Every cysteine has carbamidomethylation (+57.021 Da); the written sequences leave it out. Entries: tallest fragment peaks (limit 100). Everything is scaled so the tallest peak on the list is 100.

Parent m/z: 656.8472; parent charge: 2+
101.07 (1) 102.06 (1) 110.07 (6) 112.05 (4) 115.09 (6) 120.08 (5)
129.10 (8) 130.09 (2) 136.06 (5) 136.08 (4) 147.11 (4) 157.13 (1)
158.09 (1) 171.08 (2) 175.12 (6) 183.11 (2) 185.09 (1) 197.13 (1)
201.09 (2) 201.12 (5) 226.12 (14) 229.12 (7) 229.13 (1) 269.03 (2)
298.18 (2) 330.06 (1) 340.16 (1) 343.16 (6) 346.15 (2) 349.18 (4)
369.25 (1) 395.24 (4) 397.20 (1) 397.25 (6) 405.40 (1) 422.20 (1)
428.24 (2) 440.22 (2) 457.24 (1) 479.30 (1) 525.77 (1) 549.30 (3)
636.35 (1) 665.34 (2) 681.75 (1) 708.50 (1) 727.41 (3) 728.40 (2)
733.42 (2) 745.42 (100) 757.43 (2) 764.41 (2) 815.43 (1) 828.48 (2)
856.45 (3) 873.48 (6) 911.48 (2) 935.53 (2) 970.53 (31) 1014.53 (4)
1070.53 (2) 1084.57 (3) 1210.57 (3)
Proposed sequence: LDNPQPVSLSSR, 0.99
Modified residues: none | Theoretical neutral mass: 1311.6783 Da | Mass error: +1.2 ppm | Bonds covered: 7 of 11 | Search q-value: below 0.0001
Marked peaks: 175.12 [y1], 349.18 [y3], 549.30 [y5], 745.42 [y7], 873.48 [y8], 970.53 [y9], 1084.57 [y10], 229.12 [b2], 343.16 [b3], 440.22 [b4], 158.09 [y1-NH3], 727.41 [y7-H2O], 728.40 [y7-NH3], 856.45 [y8-NH3], 428.24 [y8-H2O++], 422.20 [b4-H2O], 201.12 [a2], 197.13 [internal-PV], 226.12 [internal-PQ], 340.16 [internal-NPQ], 397.25 [internal-PVSL], 101.07 [Imm-Q]

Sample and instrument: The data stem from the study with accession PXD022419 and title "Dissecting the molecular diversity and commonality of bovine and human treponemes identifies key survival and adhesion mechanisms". Experimental condition: organism: Treponema phagedenis; material: cell pellet. Cleaved with trypsin. The mass spectrometer used for acquisition was Q Exactive.